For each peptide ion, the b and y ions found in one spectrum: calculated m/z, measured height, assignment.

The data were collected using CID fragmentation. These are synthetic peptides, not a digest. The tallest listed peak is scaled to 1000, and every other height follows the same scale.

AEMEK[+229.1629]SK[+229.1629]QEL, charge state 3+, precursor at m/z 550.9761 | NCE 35
```
productMz: 631.863 | height: 1000 | label: b7++
productMz: 695.892 | height: 629 | label: b8++
productMz: 725.921 | height: 284 | label: y8++
productMz: 595.879 | height: 247 | label: y6++
productMz: 660.400 | height: 222 | label: y7++
productMz: 409.718 | height: 148 | label: b5++
productMz: 833.493 | height: 148 | label: y5
productMz: 389.203 | height: 111 | label: y3
productMz: 453.234 | height: 111 | label: b6++
productMz: 201.087 | height: 62 | label: b2
productMz: 261.145 | height: 62 | label: y2
productMz: 760.413 | height: 62 | label: b9++
productMz: 461.170 | height: 49 | label: b4
productMz: 746.461 | height: 49 | label: y4
productMz: 332.127 | height: 25 | label: b3
productMz: 373.734 | height: 25 | label: y4++
productMz: 417.250 | height: 12 | label: y5++
productMz: 818.428 | height: 12 | label: b5
```

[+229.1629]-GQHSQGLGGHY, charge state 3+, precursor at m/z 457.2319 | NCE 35
```
productMz: 594.807 | height: 1000 | label: b10++
productMz: 526.278 | height: 963 | label: b9++
productMz: 603.289 | height: 648 | label: y6
productMz: 320.174 | height: 519 | label: b4++
productMz: 552.309 | height: 500 | label: b3
productMz: 412.714 | height: 370 | label: b6++
productMz: 276.658 | height: 352 | label: b3++
productMz: 384.204 | height: 315 | label: b5++
productMz: 415.250 | height: 278 | label: b2
productMz: 433.183 | height: 278 | label: y4
productMz: 182.081 | height: 222 | label: y1
productMz: 319.140 | height: 185 | label: y2
productMz: 366.177 | height: 185 | label: y7++
productMz: 469.256 | height: 185 | label: b7++
productMz: 818.379 | height: 148 | label: y8
productMz: 546.267 | height: 130 | label: y5
productMz: 376.162 | height: 111 | label: y3
productMz: 409.693 | height: 111 | label: y8++
productMz: 497.767 | height: 93 | label: b8++
productMz: 639.341 | height: 93 | label: b4
productMz: 731.347 | height: 93 | label: y7
productMz: 287.192 | height: 56 | label: b1
productMz: 217.095 | height: 19 | label: y4++
productMz: 273.637 | height: 19 | label: y5++
productMz: 478.223 | height: 19 | label: y9++
productMz: 767.400 | height: 19 | label: b5
```

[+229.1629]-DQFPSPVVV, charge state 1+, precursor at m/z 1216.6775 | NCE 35
```
productMz: 1099.599 | height: 1000 | label: b8
productMz: 1000.530 | height: 710 | label: b7
productMz: 620.324 | height: 560 | label: b3
productMz: 804.409 | height: 320 | label: b5
productMz: 473.256 | height: 150 | label: b2
productMz: 597.361 | height: 60 | label: y6
productMz: 717.377 | height: 60 | label: b4
productMz: 872.488 | height: 60 | label: y8
productMz: 744.429 | height: 50 | label: y7
productMz: 345.197 | height: 30 | label: b1
productMz: 901.462 | height: 20 | label: b6
productMz: 413.276 | height: 10 | label: y4
```

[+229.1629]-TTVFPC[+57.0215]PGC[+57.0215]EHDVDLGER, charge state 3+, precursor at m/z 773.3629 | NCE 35
```
productMz: 678.402 | height: 1000 | label: b4
productMz: 474.267 | height: 759 | label: y4
productMz: 692.302 | height: 689 | label: y12++
productMz: 922.911 | height: 604 | label: b14++
productMz: 935.486 | height: 569 | label: b6
productMz: 815.863 | height: 448 | label: b12++
productMz: 820.843 | height: 396 | label: y14++
productMz: 531.334 | height: 345 | label: b3
productMz: 758.350 | height: 345 | label: b11++
productMz: 1072.485 | height: 345 | label: b17++
productMz: 688.362 | height: 293 | label: y6
productMz: 803.389 | height: 293 | label: y7
productMz: 940.448 | height: 259 | label: y8
productMz: 1383.596 | height: 241 | label: y12
productMz: 589.294 | height: 172 | label: y5
productMz: 1069.491 | height: 155 | label: y9
productMz: 865.397 | height: 121 | label: b13++
productMz: 979.453 | height: 121 | label: b15++
productMz: 470.728 | height: 103 | label: y8++
productMz: 643.775 | height: 103 | label: y11++
productMz: 894.377 | height: 103 | label: y15++
productMz: 1378.633 | height: 103 | label: b10
productMz: 994.435 | height: 86 | label: y17++
productMz: 1089.560 | height: 86 | label: b8
productMz: 432.266 | height: 69 | label: b2
productMz: 943.912 | height: 69 | label: y16++
productMz: 1286.543 | height: 69 | label: y11
productMz: 331.218 | height: 52 | label: b1
productMz: 361.183 | height: 52 | label: y3
productMz: 615.264 | height: 52 | label: y10++
productMz: 1229.521 | height: 52 | label: y10
productMz: 535.249 | height: 34 | label: y9++
productMz: 1007.964 | height: 34 | label: b16++
productMz: 1032.539 | height: 34 | label: b7
productMz: 1249.591 | height: 34 | label: b9
productMz: 344.685 | height: 17 | label: y6++
productMz: 402.198 | height: 17 | label: y7++
productMz: 1543.626 | height: 17 | label: y13
productMz: 1640.679 | height: 17 | label: y14
```

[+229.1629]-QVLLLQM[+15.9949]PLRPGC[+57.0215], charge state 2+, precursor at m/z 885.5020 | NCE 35
```
productMz: 719.444 | height: 1000 | label: b10++
productMz: 796.549 | height: 714 | label: b5
productMz: 683.465 | height: 571 | label: b4
productMz: 457.297 | height: 428 | label: b2
productMz: 570.381 | height: 428 | label: b3
productMz: 699.361 | height: 428 | label: y6
productMz: 924.608 | height: 428 | label: b6
productMz: 767.971 | height: 286 | label: b11++
productMz: 974.455 | height: 286 | label: y8
productMz: 1071.643 | height: 286 | label: b7
productMz: 1087.539 | height: 286 | label: y9
productMz: 1200.623 | height: 286 | label: y10
productMz: 1313.707 | height: 286 | label: y11
productMz: 1412.775 | height: 286 | label: y12
productMz: 358.229 | height: 143 | label: b1
productMz: 489.224 | height: 143 | label: y4
productMz: 657.357 | height: 143 | label: y11++
productMz: 706.891 | height: 143 | label: y12++
productMz: 846.396 | height: 143 | label: y7
productMz: 1437.881 | height: 143 | label: b10
```

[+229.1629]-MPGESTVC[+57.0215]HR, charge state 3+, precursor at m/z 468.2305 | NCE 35
```
productMz: 644.328 | height: 1000 | label: b4
productMz: 380.182 | height: 862 | label: y6++
productMz: 571.277 | height: 862 | label: y4
productMz: 458.263 | height: 569 | label: b2
productMz: 515.285 | height: 466 | label: b3
productMz: 361.211 | height: 328 | label: b1
productMz: 672.325 | height: 328 | label: y5
productMz: 286.142 | height: 276 | label: y4++
productMz: 312.178 | height: 276 | label: y2
productMz: 175.119 | height: 259 | label: y1
productMz: 832.407 | height: 224 | label: b6
productMz: 731.360 | height: 207 | label: b5
productMz: 336.666 | height: 190 | label: y5++
productMz: 472.209 | height: 172 | label: y3
productMz: 473.214 | height: 172 | label: y8++
productMz: 759.357 | height: 155 | label: y6
productMz: 444.703 | height: 138 | label: y7++
productMz: 521.740 | height: 138 | label: y9++
productMz: 236.608 | height: 86 | label: y3++
productMz: 614.786 | height: 86 | label: b9++
productMz: 931.476 | height: 69 | label: b7
productMz: 156.593 | height: 34 | label: y2++
productMz: 1091.506 | height: 17 | label: b8
```

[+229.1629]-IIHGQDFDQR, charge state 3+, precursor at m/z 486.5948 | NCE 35
```
productMz: 578.303 | height: 1000 | label: b8++
productMz: 303.178 | height: 410 | label: y2
productMz: 447.256 | height: 100 | label: b6++
productMz: 389.742 | height: 60 | label: b5++
productMz: 456.338 | height: 60 | label: b2
productMz: 297.202 | height: 50 | label: b3++
productMz: 593.397 | height: 50 | label: b3
productMz: 565.273 | height: 30 | label: y4
productMz: 680.300 | height: 30 | label: y5
productMz: 325.713 | height: 20 | label: b4++
productMz: 520.790 | height: 20 | label: b7++
productMz: 865.380 | height: 20 | label: y7
productMz: 343.254 | height: 10 | label: b1
productMz: 642.333 | height: 10 | label: b9++
productMz: 650.419 | height: 10 | label: b4
```

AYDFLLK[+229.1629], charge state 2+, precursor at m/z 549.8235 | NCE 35
```
productMz: 376.276 | height: 1000 | label: y1
productMz: 489.360 | height: 950 | label: y2
productMz: 610.287 | height: 580 | label: b5
productMz: 723.371 | height: 580 | label: b6
productMz: 602.444 | height: 260 | label: y3
productMz: 497.203 | height: 120 | label: b4
productMz: 350.135 | height: 110 | label: b3
productMz: 749.512 | height: 100 | label: y4
productMz: 864.539 | height: 90 | label: y5
productMz: 375.260 | height: 60 | label: y4++
productMz: 235.108 | height: 40 | label: b2
productMz: 432.773 | height: 20 | label: y5++
productMz: 514.305 | height: 20 | label: y6++
```

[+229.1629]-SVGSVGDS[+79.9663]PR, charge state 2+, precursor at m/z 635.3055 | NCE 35
```
productMz: 272.172 | height: 1000 | label: y2
productMz: 831.441 | height: 490 | label: b7
productMz: 611.219 | height: 250 | label: y5
productMz: 560.324 | height: 180 | label: b4
productMz: 439.170 | height: 170 | label: y3
productMz: 659.393 | height: 130 | label: b5
productMz: 554.197 | height: 100 | label: y4
productMz: 998.439 | height: 100 | label: b8
productMz: 477.208 | height: 90 | label: y9++
productMz: 473.292 | height: 80 | label: b3
productMz: 416.271 | height: 70 | label: b2
productMz: 716.414 | height: 70 | label: b6
productMz: 1095.492 | height: 60 | label: b9
productMz: 317.202 | height: 50 | label: b1
productMz: 854.340 | height: 50 | label: y8
productMz: 427.674 | height: 40 | label: y8++
productMz: 710.287 | height: 40 | label: y6
productMz: 797.319 | height: 40 | label: y7
productMz: 953.409 | height: 30 | label: y9
productMz: 399.163 | height: 20 | label: y7++
productMz: 355.647 | height: 10 | label: y6++
```

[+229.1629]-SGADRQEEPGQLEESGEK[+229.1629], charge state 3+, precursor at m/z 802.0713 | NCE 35
```
productMz: 922.963 | height: 1000 | label: y14++
productMz: 551.770 | height: 918 | label: b8++
productMz: 878.421 | height: 651 | label: b14++
productMz: 692.836 | height: 628 | label: b11++
productMz: 560.288 | height: 558 | label: b4
productMz: 649.372 | height: 558 | label: y4
productMz: 1302.674 | height: 465 | label: y10
productMz: 778.414 | height: 453 | label: y5
productMz: 813.900 | height: 453 | label: b13++
productMz: 1014.969 | height: 395 | label: b17++
productMz: 907.457 | height: 360 | label: y6
productMz: 487.249 | height: 326 | label: b7++
productMz: 651.841 | height: 326 | label: y10++
productMz: 562.340 | height: 302 | label: y3
productMz: 1102.533 | height: 302 | label: b8
productMz: 376.276 | height: 233 | label: y1
productMz: 749.378 | height: 209 | label: b12++
productMz: 1020.541 | height: 198 | label: y7
productMz: 1044.506 | height: 174 | label: y17++
productMz: 921.937 | height: 163 | label: b15++
productMz: 780.883 | height: 151 | label: y12++
productMz: 950.448 | height: 105 | label: b16++
productMz: 1015.995 | height: 105 | label: y16++
productMz: 505.318 | height: 93 | label: y2
productMz: 628.807 | height: 93 | label: b10++
productMz: 973.490 | height: 93 | label: b7
productMz: 358.698 | height: 81 | label: b5++
productMz: 422.727 | height: 81 | label: b6++
productMz: 716.389 | height: 70 | label: b5
productMz: 1431.716 | height: 70 | label: y11
productMz: 445.261 | height: 58 | label: b3
productMz: 1148.600 | height: 58 | label: y8
productMz: 1384.665 | height: 58 | label: b11
productMz: 980.477 | height: 35 | label: y15++
productMz: 1205.621 | height: 35 | label: y9
productMz: 1256.607 | height: 35 | label: b10
productMz: 317.202 | height: 23 | label: b1
productMz: 374.224 | height: 23 | label: b2
productMz: 600.296 | height: 23 | label: b9++
productMz: 1497.750 | height: 23 | label: b12
productMz: 1688.818 | height: 23 | label: y13
productMz: 603.314 | height: 12 | label: y9++
productMz: 844.447 | height: 12 | label: b6
productMz: 1626.792 | height: 12 | label: b13
```